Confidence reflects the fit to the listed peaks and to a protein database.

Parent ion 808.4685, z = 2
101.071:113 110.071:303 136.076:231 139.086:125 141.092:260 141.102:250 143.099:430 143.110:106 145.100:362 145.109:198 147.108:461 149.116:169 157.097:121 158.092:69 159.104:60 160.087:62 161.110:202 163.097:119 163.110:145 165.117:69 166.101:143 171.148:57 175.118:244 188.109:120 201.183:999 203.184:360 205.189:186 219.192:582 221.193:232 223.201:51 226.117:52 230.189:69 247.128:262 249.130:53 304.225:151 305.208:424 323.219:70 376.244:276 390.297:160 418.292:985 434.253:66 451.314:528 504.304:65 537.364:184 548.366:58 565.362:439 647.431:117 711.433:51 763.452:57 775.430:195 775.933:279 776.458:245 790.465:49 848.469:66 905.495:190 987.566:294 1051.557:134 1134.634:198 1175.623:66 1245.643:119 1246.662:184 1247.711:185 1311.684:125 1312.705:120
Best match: (itraq8)-IFPQDM(ox)LK(itraq8) (0.95)
Mods: an iTRAQ 8-plex tag on the N-terminus, oxidation on M6 and an iTRAQ 8-plex tag on K8
Calculated mass: 1614.9265 Da
Precursor error: -2.5 ppm
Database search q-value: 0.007
Observed mass: 1614.922 Da
Labelled peaks:
101.071  immonium Q
305.208  whole tag
390.297  a1
418.292  b1
451.314  y1
537.364  a2
565.362  b2
647.431  y3-64
711.433  y3
790.465  b4
905.495  b5
987.566  y6-64
1051.557  y6
1134.634  y7-64

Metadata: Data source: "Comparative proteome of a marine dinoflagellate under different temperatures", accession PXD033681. The sample originates from Prorocentrum donghaiense. Proteolytic enzyme: trypsin. The peptide ions were fragmented by HCD; the mass spectrometer was Q Exactive.